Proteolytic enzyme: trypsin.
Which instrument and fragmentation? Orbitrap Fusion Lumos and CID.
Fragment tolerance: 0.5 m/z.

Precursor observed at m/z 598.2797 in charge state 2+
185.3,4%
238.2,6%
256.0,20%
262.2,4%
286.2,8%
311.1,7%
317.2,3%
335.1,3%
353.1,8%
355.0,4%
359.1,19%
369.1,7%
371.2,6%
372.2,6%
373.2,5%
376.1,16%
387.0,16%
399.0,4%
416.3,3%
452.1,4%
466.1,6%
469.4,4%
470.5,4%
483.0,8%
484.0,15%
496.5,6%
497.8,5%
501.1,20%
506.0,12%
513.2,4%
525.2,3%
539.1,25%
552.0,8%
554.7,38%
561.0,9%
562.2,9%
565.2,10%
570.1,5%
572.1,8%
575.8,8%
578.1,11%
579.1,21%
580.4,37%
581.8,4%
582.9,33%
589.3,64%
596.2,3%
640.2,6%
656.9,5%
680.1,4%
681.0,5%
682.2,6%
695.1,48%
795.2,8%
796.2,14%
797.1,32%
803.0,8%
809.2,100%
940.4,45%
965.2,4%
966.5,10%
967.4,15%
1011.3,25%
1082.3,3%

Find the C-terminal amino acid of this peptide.
R = arginine.

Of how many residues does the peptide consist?
Residues: 11.

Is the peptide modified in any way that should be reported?
The answer is no.

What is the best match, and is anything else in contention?
1. SPAMNVGYNSR, secure, 99%

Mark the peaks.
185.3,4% ?
238.2,6% ?
256.0,20% b3
262.2,4% ?
286.2,8% ?
311.1,7% ?
317.2,3% ?
335.1,3% ?
353.1,8% ?
355.0,4% ?
359.1,19% a4 or y3-NH3
369.1,7% b4-H2O
371.2,6% ?
372.2,6% ?
373.2,5% ?
376.1,16% y3
387.0,16% b4
399.0,4% ?
416.3,3% ?
452.1,4% ?
466.1,6% ?
469.4,4% ?
470.5,4% ?
483.0,8% b5-H2O
484.0,15% b5-NH3
496.5,6% ?
497.8,5% ?
501.1,20% b5
506.0,12% y9++
513.2,4% ?
525.2,3% ?
539.1,25% y4
552.0,8% ?
554.7,38% y10++
561.0,9% ?
562.2,9% ?
565.2,10% ?
570.1,5% ?
572.1,8% ?
575.8,8% ?
578.1,11% y5-H2O
579.1,21% y5-NH3
580.4,37% ?
581.8,4% ?
582.9,33% ?
589.3,64% prec-H2O++
596.2,3% y5
640.2,6% b7-NH3
656.9,5% ?
680.1,4% ?
681.0,5% ?
682.2,6% ?
695.1,48% y6
795.2,8% ?
796.2,14% ?
797.1,32% ?
803.0,8% ?
809.2,100% y7
940.4,45% y8
965.2,4% ?
966.5,10% ?
967.4,15% ?
1011.3,25% y9
1082.3,3% ?

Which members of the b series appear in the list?
b3, b4 and b5.

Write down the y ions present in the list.
y3, y4, y5, y6, y7, y8, y9 and y10.

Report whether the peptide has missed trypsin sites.
No, none.

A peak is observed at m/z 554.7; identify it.
The m/z 554.7 peak is y10++, meaning the last 10 residues (PAMNVGYNSR), charge 2+.